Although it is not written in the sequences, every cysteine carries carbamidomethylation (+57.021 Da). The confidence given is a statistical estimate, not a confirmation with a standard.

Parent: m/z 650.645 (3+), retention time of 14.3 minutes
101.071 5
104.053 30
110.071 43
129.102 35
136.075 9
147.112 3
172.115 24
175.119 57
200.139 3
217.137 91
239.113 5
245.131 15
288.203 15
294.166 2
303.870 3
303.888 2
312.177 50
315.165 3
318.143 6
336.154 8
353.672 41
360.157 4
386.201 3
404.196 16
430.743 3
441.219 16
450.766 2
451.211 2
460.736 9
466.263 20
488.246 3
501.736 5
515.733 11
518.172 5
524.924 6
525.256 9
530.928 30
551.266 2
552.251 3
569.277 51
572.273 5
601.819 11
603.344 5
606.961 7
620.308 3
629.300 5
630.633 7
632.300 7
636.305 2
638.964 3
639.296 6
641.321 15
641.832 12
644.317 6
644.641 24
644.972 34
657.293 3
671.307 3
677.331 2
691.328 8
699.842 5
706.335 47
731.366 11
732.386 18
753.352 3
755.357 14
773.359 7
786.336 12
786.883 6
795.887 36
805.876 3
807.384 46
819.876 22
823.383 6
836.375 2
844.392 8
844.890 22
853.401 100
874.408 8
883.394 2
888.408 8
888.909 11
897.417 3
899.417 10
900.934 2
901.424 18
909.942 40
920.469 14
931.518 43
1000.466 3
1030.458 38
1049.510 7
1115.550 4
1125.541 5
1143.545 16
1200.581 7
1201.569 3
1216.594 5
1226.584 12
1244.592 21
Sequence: MIDERQQELTHQEHR [confident, 99%]
Molecular formula: C79H128N28O28S
Share of listed intensity explained: 75%
Bond coverage: 13 of 14
From protein: Vinculin (VCL, P18206)
Position in protein: 174-188
Organism: Homo sapiens
Precursor neutral mass: 1948.913 Da
Order not fixed by the main ion series: R5-Q6
Peaks accounted for: 101.07 (Imm-Q) | 104.05 (Imm-M) | 110.07 (Imm-H) | 175.12 (y1) | 217.14 (a2) | 239.11 (int TH) | 245.13 (b2) | 294.17 (y2-H2O) | 312.18 (y2) | 353.67 (y5++) | 360.16 (b3) | 404.20 (y6++) | 441.22 (y3) | 451.21 (b7++) | 460.74 (y7++) | 515.73 (b8++) | 525.26 (y8++) | 530.93 (y12+++) | 551.27 (y4-H2O) | 552.25 (y4-NH3) | 569.28 (y4) | 572.27 (b9++) | 606.96 (y14+++) | 644.32 (y10-H2O++) | 644.64 (prec-H2O+++) | 644.97 (prec-NH3+++) | 691.33 (b11++) | 706.34 (y5) | 731.37 (y11++) | 755.36 (b12++) | 773.36 (b6) | 786.88 (y12-H2O++) | 795.89 (y12++) | 807.38 (y6) | 819.88 (b13++) | 844.39 (y13-H2O++) | 844.89 (y13-NH3++) | 853.40 (y13++) | 888.41 (b14++) | 888.91 (b14++ 13C) | 900.93 (y14-H2O++) | 901.42 (b7) | 909.94 (y14++) | 920.47 (y7) | 1030.46 (b8) | 1049.51 (y8) | 1115.55 (a9) | 1125.54 (b9-H2O) | 1143.55 (b9) | 1216.59 (a10) | 1226.58 (b10-H2O) | 1244.59 (b10)

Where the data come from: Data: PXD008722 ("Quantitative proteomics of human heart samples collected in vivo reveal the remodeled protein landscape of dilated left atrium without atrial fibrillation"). Species sampled: Homo sapiens. Conditions of this sample: material: right atrium biopsy; clinical group: mitral valve regurgitation; fraction: 3. Proteolytic enzyme: trypsin. How were the spectra acquired? On Q Exactive, using HCD.